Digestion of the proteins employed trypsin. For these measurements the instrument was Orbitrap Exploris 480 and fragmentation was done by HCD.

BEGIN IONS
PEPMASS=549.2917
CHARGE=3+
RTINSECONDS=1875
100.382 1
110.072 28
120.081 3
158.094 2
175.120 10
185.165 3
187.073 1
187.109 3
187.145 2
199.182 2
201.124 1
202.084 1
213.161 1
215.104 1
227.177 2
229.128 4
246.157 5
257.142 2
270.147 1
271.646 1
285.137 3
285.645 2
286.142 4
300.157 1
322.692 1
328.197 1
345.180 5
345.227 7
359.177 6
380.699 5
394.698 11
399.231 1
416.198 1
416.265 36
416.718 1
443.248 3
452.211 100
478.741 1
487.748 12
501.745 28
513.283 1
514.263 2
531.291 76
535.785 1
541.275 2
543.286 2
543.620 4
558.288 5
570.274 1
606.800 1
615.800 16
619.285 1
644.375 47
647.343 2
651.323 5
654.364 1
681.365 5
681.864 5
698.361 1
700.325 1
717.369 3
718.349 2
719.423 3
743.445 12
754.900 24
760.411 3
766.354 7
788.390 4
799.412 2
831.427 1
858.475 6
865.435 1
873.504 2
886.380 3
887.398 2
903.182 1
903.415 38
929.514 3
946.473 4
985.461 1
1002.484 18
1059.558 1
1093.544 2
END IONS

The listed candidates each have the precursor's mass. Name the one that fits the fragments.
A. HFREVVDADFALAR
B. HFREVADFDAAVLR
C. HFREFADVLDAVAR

HFREFADVLDAVAR, choice C.

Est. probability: 99%
What each peak is: 110.072 H immonium; 120.081 F immonium; 158.094 y1-NH3; 175.120 y1; 185.165 internal VL-CO; 187.073 internal AD; 187.109 internal DV-CO; 213.161 internal VL; 215.104 internal DV; 229.128 y2-NH3; 246.157 y2; 257.142 a2; 285.137 b2; 285.645 b4++; 286.142 internal ADV; 300.157 internal LDA; 322.692 y6++; 328.197 y3-NH3; 345.227 y3; 359.177 b5++; 394.698 b6++; 416.265 y4; 452.211 b7++; 501.745 b8++; 513.283 y5-H2O; 514.263 y5-NH3; 531.291 y5; 543.286 parent-H2O+++; 543.620 parent-NH3+++; 558.288 b9++; 606.800 b10-H2O++; 615.800 b10++; 644.375 y6; 651.323 b11++; 681.365 y12++; 681.864 y12++ isotope; 700.325 b5-NH3; 743.445 y7; 754.900 y13++; 788.390 b6; 858.475 y8; 886.380 b7-NH3; 903.415 b7; 929.514 y9; 985.461 b8-NH3; 1002.484 b8; 1059.558 y10-NH3